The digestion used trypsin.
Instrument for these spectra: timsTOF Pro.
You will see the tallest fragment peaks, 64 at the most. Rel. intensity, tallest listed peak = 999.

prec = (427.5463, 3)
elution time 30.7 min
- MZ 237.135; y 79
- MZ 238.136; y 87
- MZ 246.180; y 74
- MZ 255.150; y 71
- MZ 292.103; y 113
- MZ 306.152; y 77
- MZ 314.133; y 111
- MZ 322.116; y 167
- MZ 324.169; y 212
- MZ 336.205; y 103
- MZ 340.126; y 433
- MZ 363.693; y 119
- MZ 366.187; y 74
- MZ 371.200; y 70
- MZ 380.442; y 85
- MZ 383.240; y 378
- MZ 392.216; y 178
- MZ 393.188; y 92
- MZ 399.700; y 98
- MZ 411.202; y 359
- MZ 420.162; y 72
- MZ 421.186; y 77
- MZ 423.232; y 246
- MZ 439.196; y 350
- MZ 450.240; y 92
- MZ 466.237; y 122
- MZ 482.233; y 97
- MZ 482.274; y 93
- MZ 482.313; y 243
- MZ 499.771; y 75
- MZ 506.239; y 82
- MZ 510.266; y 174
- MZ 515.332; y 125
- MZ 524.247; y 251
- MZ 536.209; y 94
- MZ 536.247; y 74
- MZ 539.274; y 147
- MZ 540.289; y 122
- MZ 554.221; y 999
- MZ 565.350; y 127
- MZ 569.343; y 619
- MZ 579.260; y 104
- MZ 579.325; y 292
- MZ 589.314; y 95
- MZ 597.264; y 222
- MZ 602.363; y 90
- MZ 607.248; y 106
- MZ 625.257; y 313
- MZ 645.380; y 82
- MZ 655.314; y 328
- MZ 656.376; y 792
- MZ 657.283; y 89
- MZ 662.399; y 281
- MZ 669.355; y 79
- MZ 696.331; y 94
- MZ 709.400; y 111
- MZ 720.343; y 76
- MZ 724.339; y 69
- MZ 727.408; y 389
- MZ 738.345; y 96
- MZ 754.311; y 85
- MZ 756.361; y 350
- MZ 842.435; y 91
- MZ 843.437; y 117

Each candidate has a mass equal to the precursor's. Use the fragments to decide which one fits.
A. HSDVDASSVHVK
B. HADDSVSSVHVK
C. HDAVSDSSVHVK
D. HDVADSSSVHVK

The answer is HSDVDASSVHVK, option A. In terms of matched b and y ions, the counts are 11 for A, 6 for B, 6 for C and 6 for D.

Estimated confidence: 0.99
Fragment assignments: 237.135: int VH | 246.180: y2 | 322.116: b3-18 | 324.169: int SVH | 336.205: int VHV | 340.126: b3 | 383.240: y3 | 411.202: a4 | 421.186: b4-18 | 439.196: b4 | 482.313: y4 | 536.209: b5-18 | 554.221: b5 | 569.343: y5 | 597.264: a6 | 607.248: b6-18 | 625.257: b6 | 656.376: y6 | 709.400: y7-18 | 727.408: y7 | 842.435: y8